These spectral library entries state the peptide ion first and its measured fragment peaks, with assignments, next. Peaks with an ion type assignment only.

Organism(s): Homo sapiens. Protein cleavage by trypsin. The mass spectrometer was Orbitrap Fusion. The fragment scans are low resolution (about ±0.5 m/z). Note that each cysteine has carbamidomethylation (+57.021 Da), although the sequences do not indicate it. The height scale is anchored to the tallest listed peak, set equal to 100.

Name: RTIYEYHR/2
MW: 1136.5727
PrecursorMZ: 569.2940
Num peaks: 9
129.25 45 a1
157.99 36 y1-17
175.11 100 y1
241.18 58 b2-17
258.11 69 b2
475.29 42 y3
663.33 30 b5
826.34 60 b6
981.48 37 y7
Match probability: 95%

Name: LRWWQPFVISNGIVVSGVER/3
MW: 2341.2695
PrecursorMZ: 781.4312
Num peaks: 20
120.18 28 imm(F)
159.06 13 imm(W)
175.10 18 y1
434.43 16 b6^2+
460.32 31 y4
508.07 16 b7^2+
547.28 32 y5
557.30 24 b8^2+
646.39 51 y6
657.27 22 b10^2+
743.02 34 b12^2+
745.44 100 y7
746.42 27 y7 13C
770.42 54 b5
771.36 21 b5 13C
915.51 28 y9
942.08 12 b16^2+
1113.55 20 b8
1114.69 12 b8 13C
1116.67 13 y11
Match probability: 99%